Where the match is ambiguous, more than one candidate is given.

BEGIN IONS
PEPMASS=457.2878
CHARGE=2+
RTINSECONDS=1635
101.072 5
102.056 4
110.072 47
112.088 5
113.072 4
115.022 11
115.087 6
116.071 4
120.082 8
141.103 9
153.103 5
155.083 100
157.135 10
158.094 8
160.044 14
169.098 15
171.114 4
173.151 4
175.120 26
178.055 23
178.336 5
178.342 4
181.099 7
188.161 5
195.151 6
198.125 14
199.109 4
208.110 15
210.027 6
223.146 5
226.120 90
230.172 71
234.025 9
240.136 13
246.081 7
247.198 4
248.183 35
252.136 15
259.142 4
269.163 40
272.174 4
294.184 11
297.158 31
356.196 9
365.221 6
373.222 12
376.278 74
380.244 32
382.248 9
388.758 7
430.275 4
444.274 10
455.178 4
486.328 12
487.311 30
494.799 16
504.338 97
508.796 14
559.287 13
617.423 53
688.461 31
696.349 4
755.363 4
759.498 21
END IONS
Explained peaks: 376.28 [y1+ +K(tmt)] | 504.34 [y2+ +Q] | 617.42 [y3+ +I] | 688.46 [y4+ +A] | 759.50 [y5+ +A] | 155.08 [b2+ +GP] | 226.12 [b3+ +A] | 297.16 [b4+ +A] | 486.33 [y2-H2O+] | 487.31 [y2-NH3+] | 208.11 [b3-H2O+] | 198.13 [a3+] | 269.16 [a4+] | 141.10 [int. PA-CO] | 169.10 [int. PA] | 240.14 [int. PAA] | 101.07 [immonium Q] | 230.17 [tag ion]
Likeliest peptide: GPAAIQK(tmt) 0.98
Molecular formula: C38[13C]4H73N10[15N]O11 | Monoisotopic mass: 912.5596 Da | Bond coverage: 5 of 6 | Protein: Keratin, type I cytoskeletal 9 (KRT9, P35527) | Observed mass: 912.561 Da | Stretches of unproven order: G1-P2

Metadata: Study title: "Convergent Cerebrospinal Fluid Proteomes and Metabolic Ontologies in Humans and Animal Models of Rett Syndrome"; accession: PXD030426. Species listed for the study: Homo sapiens and Rattus norvegicus. Digestion was done with trypsin. The measurements used Orbitrap Fusion Lumos as the mass spectrometer and HCD for fragmentation.